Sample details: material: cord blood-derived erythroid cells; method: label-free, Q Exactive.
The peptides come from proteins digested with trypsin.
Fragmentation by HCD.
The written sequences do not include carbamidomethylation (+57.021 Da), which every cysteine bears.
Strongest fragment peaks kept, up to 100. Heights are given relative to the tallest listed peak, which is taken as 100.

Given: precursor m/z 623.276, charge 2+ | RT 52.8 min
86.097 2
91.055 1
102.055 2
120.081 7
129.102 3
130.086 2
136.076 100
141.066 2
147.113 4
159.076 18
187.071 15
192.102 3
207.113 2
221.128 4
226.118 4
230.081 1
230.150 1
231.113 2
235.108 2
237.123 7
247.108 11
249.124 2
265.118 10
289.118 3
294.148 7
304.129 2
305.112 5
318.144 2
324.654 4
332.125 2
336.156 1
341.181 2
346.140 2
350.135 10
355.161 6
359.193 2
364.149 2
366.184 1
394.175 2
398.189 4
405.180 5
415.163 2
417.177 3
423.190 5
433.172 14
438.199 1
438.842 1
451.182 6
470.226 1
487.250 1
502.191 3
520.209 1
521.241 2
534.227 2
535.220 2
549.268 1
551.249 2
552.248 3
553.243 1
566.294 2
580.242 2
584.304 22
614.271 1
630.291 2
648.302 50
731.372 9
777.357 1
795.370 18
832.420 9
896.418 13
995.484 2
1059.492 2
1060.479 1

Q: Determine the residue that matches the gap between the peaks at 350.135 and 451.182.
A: The step is 101.047; threonine (T) has residue mass 101.048 and matches it.

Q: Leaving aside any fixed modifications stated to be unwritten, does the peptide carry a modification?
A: Reportable modification: yes; oxidation on M9.

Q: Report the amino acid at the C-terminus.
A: Lysine (K)

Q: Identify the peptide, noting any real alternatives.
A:
1. DAYTFPQEM[Oxidation]K	0.99

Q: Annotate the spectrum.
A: {"imm Y": 136.076, "y5": 648.302, "y5-CH4SO": 584.304, "a2": 159.076, "y6": 795.370, "b2": 187.071, "b4-H2O": 433.172, "y7": 896.418, "int YT-H2O": 247.108, "b3": 350.135, "int YT": 265.118, "y6-CH4SO": 731.372, "y7-CH4SO": 832.420, "y2": 294.148, "imm F": 120.081, "int YT-CO": 237.123, "b4": 451.182, "int PQE": 355.161, "y3-H2O": 405.180, "y3": 423.190, "int PQ": 226.118, "y6++": 398.189, "y1": 147.113, "int TF-CO": 221.128, "y5++": 324.654, "y1-H2O": 129.102, "y8-H2O++": 521.241, "y5-H2O": 630.291, "y8-CH4SO": 995.484, "y4-NH3": 534.227, "b5-H2O": 580.242, "y3-CH4SO": 359.193, "int AY-CO": 207.113, "y1-NH3": 130.086, "y4": 551.249, "int AYT-H2O": 318.144, "imm E": 102.055, "int TF": 249.124, "int TF-H2O": 231.113, "b3-H2O": 332.125, "int AY": 235.108, "y6-H2O": 777.357, "y2-CH4SO": 230.150, "p-H2O++": 614.271, "y4-CH4SO": 487.250, "int AYT": 336.156}

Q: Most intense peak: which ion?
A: Ion imm Y is the peak at m/z 136.076: the immonium ion of tyrosine.

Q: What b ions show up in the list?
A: b2, b3 and b4.

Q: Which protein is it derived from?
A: Hemogen (HEMGN, Q9BXL5), residues 447 to 456.